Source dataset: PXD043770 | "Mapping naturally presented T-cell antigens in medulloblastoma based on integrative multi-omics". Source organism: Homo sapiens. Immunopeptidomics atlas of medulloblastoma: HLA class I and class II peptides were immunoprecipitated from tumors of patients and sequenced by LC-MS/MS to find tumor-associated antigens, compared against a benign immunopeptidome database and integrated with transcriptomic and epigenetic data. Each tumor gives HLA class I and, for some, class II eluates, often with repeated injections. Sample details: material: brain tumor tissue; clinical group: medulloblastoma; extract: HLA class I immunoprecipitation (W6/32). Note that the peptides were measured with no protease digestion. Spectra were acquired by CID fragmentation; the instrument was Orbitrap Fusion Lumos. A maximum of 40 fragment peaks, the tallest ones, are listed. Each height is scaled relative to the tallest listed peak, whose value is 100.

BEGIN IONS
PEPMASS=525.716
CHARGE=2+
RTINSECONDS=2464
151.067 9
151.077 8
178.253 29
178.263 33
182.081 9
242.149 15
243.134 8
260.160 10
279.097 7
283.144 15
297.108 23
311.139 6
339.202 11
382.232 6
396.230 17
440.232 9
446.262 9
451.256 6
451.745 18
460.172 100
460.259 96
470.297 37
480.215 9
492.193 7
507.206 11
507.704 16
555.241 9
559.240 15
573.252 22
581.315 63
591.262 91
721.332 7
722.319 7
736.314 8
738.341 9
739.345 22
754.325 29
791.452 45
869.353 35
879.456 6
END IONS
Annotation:
y1 +Y	182.081
y2 +D	297.108
y3 +Y	460.172
y4 +V	559.240
b5	492.193
b6 +V	591.262
b7 +Y	754.325
b8 +D	869.353
y2-H2O	279.097
b6-H2O	573.252
b7-H2O	736.314
Candidate: TSDSTVYDY [confident]
PTMs: none
Formula: C45H63N9O20
Backbone bonds with an ion: 4 of 8
From protein: Cytochrome c oxidase subunit 7A2-like, mitochondrial (COX7A2L, O14548)
Observed mass: 1049.417 Da
Order not fixed by the main ion series: T1-T5